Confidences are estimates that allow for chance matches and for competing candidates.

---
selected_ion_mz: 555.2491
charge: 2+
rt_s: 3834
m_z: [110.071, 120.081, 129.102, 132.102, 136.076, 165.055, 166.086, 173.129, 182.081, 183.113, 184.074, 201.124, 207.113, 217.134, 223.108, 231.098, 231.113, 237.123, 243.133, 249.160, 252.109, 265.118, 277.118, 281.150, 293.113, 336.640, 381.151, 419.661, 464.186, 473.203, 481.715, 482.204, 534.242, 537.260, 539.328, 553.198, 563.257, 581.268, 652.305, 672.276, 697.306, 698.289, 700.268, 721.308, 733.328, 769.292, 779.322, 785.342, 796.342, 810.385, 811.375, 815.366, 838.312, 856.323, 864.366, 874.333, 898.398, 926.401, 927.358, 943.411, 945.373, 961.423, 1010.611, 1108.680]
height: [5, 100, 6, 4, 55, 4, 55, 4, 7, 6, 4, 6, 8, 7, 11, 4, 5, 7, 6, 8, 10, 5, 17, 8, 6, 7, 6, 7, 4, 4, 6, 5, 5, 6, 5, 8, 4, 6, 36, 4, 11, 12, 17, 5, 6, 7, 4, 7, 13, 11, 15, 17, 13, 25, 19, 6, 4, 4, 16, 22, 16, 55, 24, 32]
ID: NHETVAYEF
Confidence in the match: 0.99
Modified residues: none; Formula: C50H68N12O17; Monoisotopic mass: 1108.4825 Da; Error: +1.0 ppm; Share of listed intensity explained: 39%; Bonds covered: 7 of 8; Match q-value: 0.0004; From protein: Vacuolar protein sorting-associated protein 35 (VPS35, Q96QK1); Position in protein: 598-606; Taxon: Homo sapiens; Residues the ladder does not order: N1-H2
What each peak is: 110.071: imm(H) | 120.081: imm(F) | 136.076: imm(Y) | 166.086: y1 | 252.109: b2 | 277.118: y2-H2O | 381.151: b3 | 464.186: b4-H2O | 482.204: b4 | 563.257: b5-H2O | 581.268: b5 | 652.305: b6 | 815.366: b7 | 926.401: b8-H2O
Probably mixed in: NHEDGFSSAF [z=2] - 237.123: y2 | 553.198: b5 | 700.268: b6 | 874.333: b8 | 945.373: b9

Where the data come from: Biological source: Homo sapiens. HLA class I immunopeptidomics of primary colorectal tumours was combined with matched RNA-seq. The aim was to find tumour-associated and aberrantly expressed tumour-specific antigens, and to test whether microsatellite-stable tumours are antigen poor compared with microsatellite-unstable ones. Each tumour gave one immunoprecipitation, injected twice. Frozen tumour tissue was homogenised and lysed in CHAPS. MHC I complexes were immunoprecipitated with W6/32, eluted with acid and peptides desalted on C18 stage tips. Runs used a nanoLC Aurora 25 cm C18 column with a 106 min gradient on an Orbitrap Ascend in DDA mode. Sample details: material: primary tumor tissue (colon); clinical group: colorectal adenocarcinoma; extract: HLA class I peptides (W6/32 immunoprecipitation). Digestion enzyme: none used. Instrument: Orbitrap Ascend.